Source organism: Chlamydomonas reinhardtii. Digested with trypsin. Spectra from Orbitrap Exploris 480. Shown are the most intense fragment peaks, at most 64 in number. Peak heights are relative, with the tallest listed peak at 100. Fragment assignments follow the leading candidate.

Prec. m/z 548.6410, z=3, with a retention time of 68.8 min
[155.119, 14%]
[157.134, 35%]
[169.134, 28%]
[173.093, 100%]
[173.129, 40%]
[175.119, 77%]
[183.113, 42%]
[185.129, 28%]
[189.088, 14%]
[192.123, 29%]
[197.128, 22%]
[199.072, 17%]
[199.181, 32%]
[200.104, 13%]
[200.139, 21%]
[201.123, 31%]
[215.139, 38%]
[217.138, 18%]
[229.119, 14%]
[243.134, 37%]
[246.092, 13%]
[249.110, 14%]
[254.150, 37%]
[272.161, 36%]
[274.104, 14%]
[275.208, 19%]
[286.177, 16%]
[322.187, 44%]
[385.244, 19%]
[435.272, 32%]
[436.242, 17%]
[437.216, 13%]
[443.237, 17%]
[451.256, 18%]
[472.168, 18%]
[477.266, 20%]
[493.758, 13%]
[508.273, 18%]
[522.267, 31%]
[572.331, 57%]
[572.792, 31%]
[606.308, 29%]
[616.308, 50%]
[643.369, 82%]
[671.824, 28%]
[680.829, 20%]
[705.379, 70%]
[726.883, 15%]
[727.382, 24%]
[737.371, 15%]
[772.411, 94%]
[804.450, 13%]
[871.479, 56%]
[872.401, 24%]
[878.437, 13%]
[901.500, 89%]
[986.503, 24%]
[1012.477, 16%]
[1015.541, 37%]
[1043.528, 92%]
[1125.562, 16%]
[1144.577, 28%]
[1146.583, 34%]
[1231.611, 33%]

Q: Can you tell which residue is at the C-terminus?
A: K (lysine).

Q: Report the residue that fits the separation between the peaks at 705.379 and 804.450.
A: For a gap of 99.071, the match is valine (V), with residue mass 99.068.

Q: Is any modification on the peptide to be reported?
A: Negative.

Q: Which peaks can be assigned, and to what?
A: 173.129: a2, 183.113: b2-H2O, 201.123: b2, 254.150: b3-H2O, 272.161: b3, 275.208: y2, 385.244: b4, 451.256: y8 2+, 477.266: y4, 508.273: y9 2+, 606.308: y5, 705.379: y6, 804.450: y7, 901.500: y8, 1015.541: y9, 1146.583: y10

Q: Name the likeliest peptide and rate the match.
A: LSALIMNPVVESDKK - very high, 99%
Further peaks fit a co-eluting peptide: TALESTGDVEAHLFR (3+, m/z 549.28): 173.093: b2, 175.119: y1, 286.177: b3, 322.187: y2, 435.272: y3, 572.331: y4, 643.369: y5, 772.411: y6, 871.479: y7, 986.503: y8, 1043.528: y9, 1144.577: y10, 1231.611: y11